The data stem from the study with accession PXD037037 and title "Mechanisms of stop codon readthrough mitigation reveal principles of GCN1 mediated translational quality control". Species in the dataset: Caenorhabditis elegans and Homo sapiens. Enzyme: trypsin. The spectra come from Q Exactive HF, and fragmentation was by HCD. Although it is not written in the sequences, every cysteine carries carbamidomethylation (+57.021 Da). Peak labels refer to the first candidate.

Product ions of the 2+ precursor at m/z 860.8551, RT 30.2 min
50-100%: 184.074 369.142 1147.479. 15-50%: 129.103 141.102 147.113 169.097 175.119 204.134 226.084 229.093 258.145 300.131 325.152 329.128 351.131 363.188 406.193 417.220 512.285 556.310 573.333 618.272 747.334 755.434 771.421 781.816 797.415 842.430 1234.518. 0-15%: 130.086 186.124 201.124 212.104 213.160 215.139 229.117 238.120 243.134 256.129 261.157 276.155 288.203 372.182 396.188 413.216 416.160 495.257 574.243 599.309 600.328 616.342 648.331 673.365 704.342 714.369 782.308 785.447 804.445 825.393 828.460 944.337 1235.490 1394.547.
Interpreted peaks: 129.103 y1-H2O+; 130.086 y1-NH3+; 147.113 y1+; 186.124 y2-H2O+; 204.134 y2+; 238.120 b3-H2O+; 256.129 b3+; 329.128 PAC internal; 406.193 y4+; 416.160 PACS internal; 574.243 y11++; 618.272 y6+; 781.816 y15++; 1147.479 y11+; 1234.518 y12+; 1394.547 y13+
Rank 1: SAPACSPTSDEPDSDGK, probability 99%
PTMs: only the fixed ones; Elemental formula: C67H105N19O32S; Error: +3.6 ppm; Share of listed intensity explained: 29%; Cleavages seen: 9 of 16; Source protein: Integrin alpha pat-2 (pat-2, P34446)